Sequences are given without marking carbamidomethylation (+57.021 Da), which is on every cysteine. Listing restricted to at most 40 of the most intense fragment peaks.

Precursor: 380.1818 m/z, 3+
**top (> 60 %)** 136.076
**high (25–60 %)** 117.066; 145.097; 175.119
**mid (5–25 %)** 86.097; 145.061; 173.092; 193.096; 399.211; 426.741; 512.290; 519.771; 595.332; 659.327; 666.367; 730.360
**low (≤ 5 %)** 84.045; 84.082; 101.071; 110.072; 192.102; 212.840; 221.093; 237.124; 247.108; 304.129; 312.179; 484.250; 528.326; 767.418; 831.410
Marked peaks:
175.119  y1
312.179  y2
399.211  y3
512.290  y4
659.327  y5
730.360  y6
831.410  y7
145.061  b2
595.332  y5-CH4SO
666.367  y6-CH4SO
767.418  y7-CH4SO
117.066  a2
145.097  internal TA-CO
173.092  internal TA
193.096  internal GY-CO
221.093  internal GY
86.097  immonium L/I
110.072  immonium H
136.076  immonium Y
Proposed peptide: SGYTAM(ox)LSHR 90% / SGYTSMLSHR 5%
The fragments do not clearly separate these candidates.
Chemical formula: C47H75N15O16S; Calculated mass: 1137.5237 Da; Precursor error: -0.1 ppm; Share of listed intensity explained: 86%; Cleavages seen: 8 of 9; From protein: Phosphopyruvate hydratase (eno, A0ACD4B373); Location: 355-364; Order taken from the database: S1-G2

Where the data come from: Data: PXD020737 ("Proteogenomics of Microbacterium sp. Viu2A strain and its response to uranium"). Organism(s): Microbacterium sp. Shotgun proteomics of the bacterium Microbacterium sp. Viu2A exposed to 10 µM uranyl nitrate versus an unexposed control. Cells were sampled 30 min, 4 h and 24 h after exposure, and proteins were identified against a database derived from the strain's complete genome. Conditions of this sample: strain: Viu2A. Protein digestion was performed with trypsin. Which instrument? Q Exactive HF.